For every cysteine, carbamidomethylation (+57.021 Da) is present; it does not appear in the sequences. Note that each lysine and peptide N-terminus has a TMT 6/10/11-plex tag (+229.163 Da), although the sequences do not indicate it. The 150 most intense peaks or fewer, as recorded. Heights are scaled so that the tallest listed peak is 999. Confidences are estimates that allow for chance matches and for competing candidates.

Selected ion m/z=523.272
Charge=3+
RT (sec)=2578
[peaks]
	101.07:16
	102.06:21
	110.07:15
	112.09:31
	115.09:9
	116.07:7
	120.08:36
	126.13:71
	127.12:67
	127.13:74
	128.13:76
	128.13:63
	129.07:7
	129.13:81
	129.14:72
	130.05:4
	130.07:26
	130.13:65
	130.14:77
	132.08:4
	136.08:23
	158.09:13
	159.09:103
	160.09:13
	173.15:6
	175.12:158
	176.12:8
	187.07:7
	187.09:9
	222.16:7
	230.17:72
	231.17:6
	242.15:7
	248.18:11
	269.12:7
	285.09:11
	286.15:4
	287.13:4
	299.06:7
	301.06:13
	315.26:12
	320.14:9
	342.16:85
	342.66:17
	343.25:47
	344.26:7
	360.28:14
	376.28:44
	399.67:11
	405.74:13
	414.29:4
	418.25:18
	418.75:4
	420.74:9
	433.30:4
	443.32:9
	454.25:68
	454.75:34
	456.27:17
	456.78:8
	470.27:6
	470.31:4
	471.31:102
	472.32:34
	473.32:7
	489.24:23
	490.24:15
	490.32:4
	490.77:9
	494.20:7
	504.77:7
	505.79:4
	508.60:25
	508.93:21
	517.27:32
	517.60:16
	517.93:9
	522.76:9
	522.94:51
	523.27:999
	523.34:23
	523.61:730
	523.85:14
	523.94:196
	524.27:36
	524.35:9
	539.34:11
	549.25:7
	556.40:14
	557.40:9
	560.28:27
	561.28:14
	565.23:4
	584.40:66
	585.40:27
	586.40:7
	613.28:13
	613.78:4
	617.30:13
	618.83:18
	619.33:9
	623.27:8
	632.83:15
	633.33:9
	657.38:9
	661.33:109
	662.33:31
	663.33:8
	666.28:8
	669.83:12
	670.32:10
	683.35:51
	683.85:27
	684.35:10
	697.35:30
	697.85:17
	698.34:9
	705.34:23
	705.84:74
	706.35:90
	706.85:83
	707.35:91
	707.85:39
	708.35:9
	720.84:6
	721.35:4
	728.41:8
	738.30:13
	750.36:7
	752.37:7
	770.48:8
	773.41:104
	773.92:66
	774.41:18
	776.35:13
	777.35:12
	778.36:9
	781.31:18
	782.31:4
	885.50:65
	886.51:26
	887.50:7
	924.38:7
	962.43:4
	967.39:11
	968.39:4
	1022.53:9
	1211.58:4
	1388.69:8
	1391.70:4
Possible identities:
1) LQIWDTAGQER + a sodium ion in place of a proton (+21.982 Da) (site open), fairly confident
Peaks accounted for:
- Q immonium, 101.07
- E immonium, 102.06
- R-NH3 immonium, 112.09
- tag reporter, 126.13
- tag reporter, 127.12
- tag reporter, 127.13
- tag reporter, 128.13
- tag reporter, 128.13
- tag reporter, 129.13
- tag reporter, 129.14
- tag reporter, 130.13
- tag reporter, 130.14
- y1-NH3, 158.09
- W immonium, 159.09
- W immonium isotope, 160.09
- y1, 175.12
- y1 isotope, 176.12
- tag ion, 230.17
- tag ion isotope, 231.17
- y2-H2O, 286.15
- y2-NH3, 287.13
- a1, 315.26
- b1, 343.25
- b1 isotope, 344.26
- y7++, 399.67
- a2, 443.32
- b2, 471.31
- b2 isotope, 472.32
- b2 2nd isotope, 473.32
- y4, 489.24
- y4 isotope, 490.24
- precursor-H2O+++, 517.27
- precursor-H2O+++ isotope, 517.60
- precursor-H2O+++ 2nd isotope, 517.93
- precursor+++, 523.27
- precursor+++ isotope, 523.61
- precursor+++ 2nd isotope, 523.94
- precursor+++ 3rd isotope, 524.27
- y9++, 549.25
- a3, 556.40
- a3 isotope, 557.40
- y5, 560.28
- y5 isotope, 561.28
- int. QIWD(na), 565.23
- b3, 584.40
- b3 isotope, 585.40
- b3 2nd isotope, 586.40
- y10++, 613.28
- y10++ isotope, 613.78
- y6, 661.33
- y6 isotope, 662.33
- y6 2nd isotope, 663.33
- b4, 770.48
- y7-NH3, 781.31
- y7-NH3 isotope, 782.31
- y8-NH3, 967.39
- y8-NH3 isotope, 968.39

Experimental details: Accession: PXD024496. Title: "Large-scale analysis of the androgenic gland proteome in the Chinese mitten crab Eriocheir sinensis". The biological material was derived from Eriocheir sinensis. Proteins were digested with trypsin. How were the spectra acquired? On Q Exactive HF, using HCD.